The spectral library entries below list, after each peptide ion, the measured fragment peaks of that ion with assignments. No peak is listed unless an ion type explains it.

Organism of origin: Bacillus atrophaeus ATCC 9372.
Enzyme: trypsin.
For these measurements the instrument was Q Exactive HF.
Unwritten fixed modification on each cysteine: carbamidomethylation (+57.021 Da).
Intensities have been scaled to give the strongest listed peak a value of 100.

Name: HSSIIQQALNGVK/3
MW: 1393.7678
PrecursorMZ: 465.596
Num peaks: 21
101.071 55 Imm-Q
110.072 41 Imm-H
129.102 66 y1-H2O
130.086 34 y1-NH3
147.113 47 y1
225.098 27 b2
294.117 15 b3-H2O
303.202 11 y3
312.128 12 b3
397.218 21 a4
407.206 51 b4-H2O
425.213 100 b4
510.299 15 a5
520.285 15 b5-H2O
530.328 27 y5
538.298 55 b5
601.365 50 y6
666.351 15 b6
712.395 25 y7-NH3
729.418 31 y7
840.451 23 y8-NH3
Posterior probability: 99%

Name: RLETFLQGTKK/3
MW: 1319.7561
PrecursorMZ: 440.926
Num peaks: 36
101.071 12 Imm-Q
120.081 76 Imm-F
129.102 39 y1-H2O
130.086 5 y1-NH3
147.113 8 y1
208.138 2 y4-H2O(2+)
230.150 9 int(TK)
242.150 5 int(LQ)
269.125 3 int(QGT-H2O)
269.160 2 int(GTK-H2O)
270.193 3 b2
272.166 7 y5-H2O(2+)
272.659 9 y5-NH3(2+)
275.207 8 y2
281.171 2 y5(2+)
287.137 3 int(QGT)
287.173 2 int(GTK)
337.713 4 y6(2+)
371.241 2 a3
376.256 4 y3
399.234 14 b3
415.265 6 y4-H2O
433.277 38 y4
472.286 6 a4
482.272 17 b4-H2O
500.282 51 b4
543.326 15 y5-H2O
544.309 38 y5-NH3
561.335 27 y5
619.356 23 a5
629.338 7 b5-H2O
647.350 100 b5
657.395 3 y6-NH3
674.416 18 y6
732.441 12 a6
760.434 23 b6
Posterior probability: 99%

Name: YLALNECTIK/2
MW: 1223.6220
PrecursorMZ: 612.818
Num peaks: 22
86.097 64 Imm-L/I
102.055 4 Imm-E
129.102 14 y1-H2O
130.086 4 y1-NH3
136.076 100 Imm-Y
147.112 9 y1
157.133 8 int(LA-CO)
185.128 5 int(LA)
244.092 2 int(NE)
249.159 96 a2
260.196 3 y2
277.154 43 b2
348.191 16 b3
357.174 2 int(LNE)
361.243 5 y3
428.212 4 int(ALNE)
521.275 9 y4
650.313 5 y5
747.336 3 y6-NH3
764.358 24 y6
877.444 19 y7
948.479 67 y8
Posterior probability: 99%

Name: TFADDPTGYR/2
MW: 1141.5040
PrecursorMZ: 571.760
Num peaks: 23
120.081 14 Imm-F
136.076 2 Imm-Y
158.094 2 y1-NH3
175.118 5 y1
187.071 1 int(AD)
191.118 3 int(FA-CO)
219.112 3 int(FA)
221.128 100 a2
249.123 32 b2
297.155 2 y5(2+)
302.100 2 int(ADD)
302.150 1 b3-H2O
320.159 3 b3
334.138 2 int(FAD)
395.203 2 y3
435.188 1 b4
496.251 2 y4
576.281 2 y5-NH3
593.304 67 y5
690.318 1 y6-H2O
708.330 17 y6
823.358 17 y7
894.394 46 y8
Posterior probability: 99%